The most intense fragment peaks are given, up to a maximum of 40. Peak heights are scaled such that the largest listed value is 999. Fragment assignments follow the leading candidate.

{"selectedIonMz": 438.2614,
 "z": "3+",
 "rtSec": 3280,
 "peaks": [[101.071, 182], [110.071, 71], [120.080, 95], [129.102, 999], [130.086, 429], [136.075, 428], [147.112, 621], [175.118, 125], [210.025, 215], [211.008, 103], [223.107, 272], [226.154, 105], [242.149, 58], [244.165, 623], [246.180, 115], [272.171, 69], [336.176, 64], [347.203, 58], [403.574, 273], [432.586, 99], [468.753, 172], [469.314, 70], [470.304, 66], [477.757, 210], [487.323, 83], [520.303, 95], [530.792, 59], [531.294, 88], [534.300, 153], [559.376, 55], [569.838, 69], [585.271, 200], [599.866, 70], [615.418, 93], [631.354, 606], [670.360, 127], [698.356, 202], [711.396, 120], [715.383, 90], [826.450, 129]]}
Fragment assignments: immonium Q 101.071, y1-H2O 129.102, y1-NH3 130.086, y1 147.112, int QI 242.149, y4++ 244.165, y2 246.180, precursor-NH3+++ 432.586, b8-H2O++ 468.753, y4-H2O 469.314, b8++ 477.757, y4 487.323, b9++ 534.300, b5 585.271, y10++ 599.866, y5 615.418, a6 670.360, b6 698.356, b7 826.450
Interpretation: NARENIKQIVK
Posterior probability: 0.99
PTMs: none
Molecular formula: C56H101N19O17
Monoisotopic mass: 1311.7623 Da
Precursor mass error: +0.1 ppm
Precursor neutral mass: 1311.762 Da
Residues the ladder does not order: A2-N5

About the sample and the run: The study covers Homo sapiens and Mus musculus. The digest was prepared with trypsin. Which instrument? Q Exactive.